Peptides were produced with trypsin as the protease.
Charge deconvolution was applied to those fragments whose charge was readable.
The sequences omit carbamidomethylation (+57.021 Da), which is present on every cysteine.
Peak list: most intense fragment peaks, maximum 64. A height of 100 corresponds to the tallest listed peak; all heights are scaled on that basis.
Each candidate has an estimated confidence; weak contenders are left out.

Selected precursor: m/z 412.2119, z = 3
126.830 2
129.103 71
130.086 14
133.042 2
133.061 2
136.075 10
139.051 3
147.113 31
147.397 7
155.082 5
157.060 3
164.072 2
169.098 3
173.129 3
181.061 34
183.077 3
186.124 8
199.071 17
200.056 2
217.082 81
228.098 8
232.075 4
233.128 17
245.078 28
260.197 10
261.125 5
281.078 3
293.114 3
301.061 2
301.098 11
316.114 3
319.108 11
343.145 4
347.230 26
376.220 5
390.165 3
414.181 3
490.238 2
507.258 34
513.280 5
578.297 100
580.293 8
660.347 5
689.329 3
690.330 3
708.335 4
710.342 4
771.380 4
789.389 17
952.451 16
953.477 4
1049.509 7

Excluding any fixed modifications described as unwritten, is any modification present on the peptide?
Nope.

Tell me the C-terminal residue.
Lysine, symbol K.

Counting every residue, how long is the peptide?
Its length is 11 residues.

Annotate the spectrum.
147.113 y1, 376.220 y4, 513.280 y5, 660.347 y6, 789.389 y7, 952.451 y8, 1049.509 y9, 186.124 b2, 129.103 y1-H2O, 130.086 y1-NH3, 771.380 y7-H2O, 169.098 b2-NH3, 136.075 immonium Y

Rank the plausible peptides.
{"GKPYEFHTGAK": "99%"}

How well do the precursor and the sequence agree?
Against the calculated m/z of 412.2120, the error is -0.3 ppm.

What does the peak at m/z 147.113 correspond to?
Identity of m/z 147.113: y1 - the last residue (K), charge 1+.

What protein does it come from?
Protein CLP1 homolog (LOC113504921, A0A7E5WR60, Trichoplusia ni), residues 47 to 57.

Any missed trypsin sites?
It has none.